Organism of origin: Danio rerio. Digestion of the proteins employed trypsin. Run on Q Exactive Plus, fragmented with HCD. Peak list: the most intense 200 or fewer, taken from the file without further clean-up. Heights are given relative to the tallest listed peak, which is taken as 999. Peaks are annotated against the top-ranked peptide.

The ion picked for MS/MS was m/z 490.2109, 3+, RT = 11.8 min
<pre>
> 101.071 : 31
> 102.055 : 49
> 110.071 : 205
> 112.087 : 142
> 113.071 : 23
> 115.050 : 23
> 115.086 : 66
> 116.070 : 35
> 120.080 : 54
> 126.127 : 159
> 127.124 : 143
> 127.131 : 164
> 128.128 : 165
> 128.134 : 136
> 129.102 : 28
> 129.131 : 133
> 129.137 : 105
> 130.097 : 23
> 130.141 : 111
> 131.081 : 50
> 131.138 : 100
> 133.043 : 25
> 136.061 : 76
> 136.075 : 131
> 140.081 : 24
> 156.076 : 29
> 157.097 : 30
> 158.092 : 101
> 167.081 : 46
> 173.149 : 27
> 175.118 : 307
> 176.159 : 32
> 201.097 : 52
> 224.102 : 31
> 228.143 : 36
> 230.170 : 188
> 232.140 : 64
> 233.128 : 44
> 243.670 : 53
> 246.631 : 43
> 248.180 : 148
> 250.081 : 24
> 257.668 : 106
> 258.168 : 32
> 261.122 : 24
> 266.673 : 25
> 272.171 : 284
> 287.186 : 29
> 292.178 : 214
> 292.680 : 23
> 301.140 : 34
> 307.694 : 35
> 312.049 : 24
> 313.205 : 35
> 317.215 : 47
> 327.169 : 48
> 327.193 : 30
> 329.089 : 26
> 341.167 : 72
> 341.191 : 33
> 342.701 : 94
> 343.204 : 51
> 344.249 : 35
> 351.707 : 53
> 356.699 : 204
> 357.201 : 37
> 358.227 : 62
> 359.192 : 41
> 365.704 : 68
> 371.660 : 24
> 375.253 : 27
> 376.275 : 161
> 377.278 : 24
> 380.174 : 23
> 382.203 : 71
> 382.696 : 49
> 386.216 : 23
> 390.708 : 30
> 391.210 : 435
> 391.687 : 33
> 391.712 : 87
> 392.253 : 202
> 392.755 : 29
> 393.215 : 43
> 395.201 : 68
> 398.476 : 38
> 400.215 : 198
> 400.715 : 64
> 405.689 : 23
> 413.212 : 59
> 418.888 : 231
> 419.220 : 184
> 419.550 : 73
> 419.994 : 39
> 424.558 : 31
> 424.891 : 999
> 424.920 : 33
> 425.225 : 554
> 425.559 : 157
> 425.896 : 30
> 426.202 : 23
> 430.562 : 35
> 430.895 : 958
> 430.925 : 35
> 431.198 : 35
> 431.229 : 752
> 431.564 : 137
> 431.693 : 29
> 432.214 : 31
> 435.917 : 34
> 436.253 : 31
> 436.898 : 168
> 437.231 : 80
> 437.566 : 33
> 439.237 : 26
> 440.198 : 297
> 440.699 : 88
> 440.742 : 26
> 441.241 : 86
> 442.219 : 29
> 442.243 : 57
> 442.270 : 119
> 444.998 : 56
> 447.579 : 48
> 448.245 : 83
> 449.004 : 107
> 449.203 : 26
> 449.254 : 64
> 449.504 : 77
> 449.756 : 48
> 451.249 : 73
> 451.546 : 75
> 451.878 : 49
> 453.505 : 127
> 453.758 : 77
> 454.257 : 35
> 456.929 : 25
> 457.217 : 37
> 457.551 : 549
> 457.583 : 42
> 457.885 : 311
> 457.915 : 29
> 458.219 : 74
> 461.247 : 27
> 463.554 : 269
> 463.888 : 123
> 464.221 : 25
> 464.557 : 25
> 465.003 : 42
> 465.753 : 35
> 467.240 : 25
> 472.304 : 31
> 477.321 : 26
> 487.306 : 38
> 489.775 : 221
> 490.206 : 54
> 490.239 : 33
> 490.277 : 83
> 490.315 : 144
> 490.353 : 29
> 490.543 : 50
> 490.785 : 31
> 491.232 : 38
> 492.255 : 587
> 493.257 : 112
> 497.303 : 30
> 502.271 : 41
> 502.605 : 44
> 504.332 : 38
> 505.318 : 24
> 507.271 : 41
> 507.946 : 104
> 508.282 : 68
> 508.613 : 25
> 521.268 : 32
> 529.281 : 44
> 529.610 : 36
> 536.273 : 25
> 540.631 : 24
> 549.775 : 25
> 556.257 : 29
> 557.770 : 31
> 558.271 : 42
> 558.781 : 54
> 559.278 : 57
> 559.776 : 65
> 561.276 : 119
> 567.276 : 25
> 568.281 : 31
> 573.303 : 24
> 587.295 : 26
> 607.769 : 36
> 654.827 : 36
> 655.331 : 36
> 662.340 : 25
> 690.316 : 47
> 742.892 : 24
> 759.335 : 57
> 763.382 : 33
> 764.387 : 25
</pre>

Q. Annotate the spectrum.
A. 101.071: immonium Q, 102.055: immonium E, 112.087: immonium R-NH3, 126.127: reporter, 127.124: reporter, 127.131: reporter, 128.128: reporter, 128.134: reporter, 129.131: reporter, 129.137: reporter, 130.141: reporter, 131.138: reporter, 136.075: immonium Y, 158.092: y1-NH3, 175.118: y1, 230.170: tag ion, 232.140: y2, 246.631: y4^2, 257.668: b2^2, 258.168: b2^2 M+1, 292.178: b3-H3PO4^2, 292.680: b3-H3PO4^2 M+1, 341.167: b3^2, 356.699: b4-H3PO4^2, 357.201: b4-H3PO4^2 M+1, 358.227: b1, 395.201: y3, 405.689: b4^2, 440.198: b5-H3PO4^2, 440.699: b5-H3PO4^2 M+1, 457.551: precursor-H3PO4^3, 457.885: precursor-H3PO4^3 M+1, 458.219: precursor-H3PO4^3 M+2, 490.206: precursor^3, 492.255: y4, 493.257: y4 M+1, 497.303: b2-NH3, 561.276: y5-H3PO4, 690.316: y6-H3PO4

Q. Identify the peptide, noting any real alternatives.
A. (tmt)-QRS(ph)ES(ph)PYGR
Assignment confidence: very high

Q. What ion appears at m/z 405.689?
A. Assignment for m/z 405.689: b4^2, i.e. the first 4 residues (QRSE), charge 2+.

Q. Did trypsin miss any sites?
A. The chain stayed uncut after R2, which makes 1.

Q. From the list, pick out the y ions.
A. y1, y2, y3 and y4.